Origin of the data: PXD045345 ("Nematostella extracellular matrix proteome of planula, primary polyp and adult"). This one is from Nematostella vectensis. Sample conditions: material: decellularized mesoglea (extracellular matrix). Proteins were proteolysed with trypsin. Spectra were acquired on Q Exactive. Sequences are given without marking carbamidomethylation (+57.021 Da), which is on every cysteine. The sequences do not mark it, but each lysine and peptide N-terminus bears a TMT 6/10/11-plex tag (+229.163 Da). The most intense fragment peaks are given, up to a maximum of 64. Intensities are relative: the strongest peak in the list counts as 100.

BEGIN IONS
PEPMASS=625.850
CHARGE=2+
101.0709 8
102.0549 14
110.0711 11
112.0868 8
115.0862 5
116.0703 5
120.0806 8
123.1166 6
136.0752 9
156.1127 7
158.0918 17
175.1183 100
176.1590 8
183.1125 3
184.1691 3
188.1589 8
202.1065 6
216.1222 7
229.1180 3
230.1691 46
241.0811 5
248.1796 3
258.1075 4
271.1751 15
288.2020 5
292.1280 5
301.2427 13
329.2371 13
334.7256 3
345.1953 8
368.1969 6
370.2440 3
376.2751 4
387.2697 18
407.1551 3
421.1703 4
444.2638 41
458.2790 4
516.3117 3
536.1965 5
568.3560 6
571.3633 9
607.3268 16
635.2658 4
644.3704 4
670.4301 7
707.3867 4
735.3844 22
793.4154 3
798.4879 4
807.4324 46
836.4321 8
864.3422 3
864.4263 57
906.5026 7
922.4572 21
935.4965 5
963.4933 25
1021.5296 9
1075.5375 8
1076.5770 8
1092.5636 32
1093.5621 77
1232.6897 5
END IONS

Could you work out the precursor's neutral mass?
With 1.00728 as the proton mass, (m/z − 1.00728) × 2 = 1249.685 Da.

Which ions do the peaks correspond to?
{"y1": 175.1183, "y2": 288.2020, "y3": 387.2697, "y4": 516.3117, "y5": 644.3704, "y6": 807.4324, "y7": 922.4572, "b1": 329.2371, "b2": 444.2638, "b3": 607.3268, "b4": 735.3844, "b5": 864.4263, "b6": 963.4933, "b7": 1076.5770, "y1-NH3": 158.0918, "y2-NH3": 271.1751, "y3-NH3": 370.2440, "a1": 301.2427, "a4": 707.3867, "a5": 836.4321, "a6": 935.4965, "int EV": 229.1180, "int QE": 258.1075, "int YQ": 292.1280, "int DYQ": 407.1551, "int YQE": 421.1703, "int DYQE": 536.1965, "imm. Q": 101.0709, "imm. E": 102.0549, "imm. R-NH3": 112.0868, "imm. Y": 136.0752, "tag ion": 230.1691}

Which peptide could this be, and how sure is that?
VDYQEVLR, probability 0.99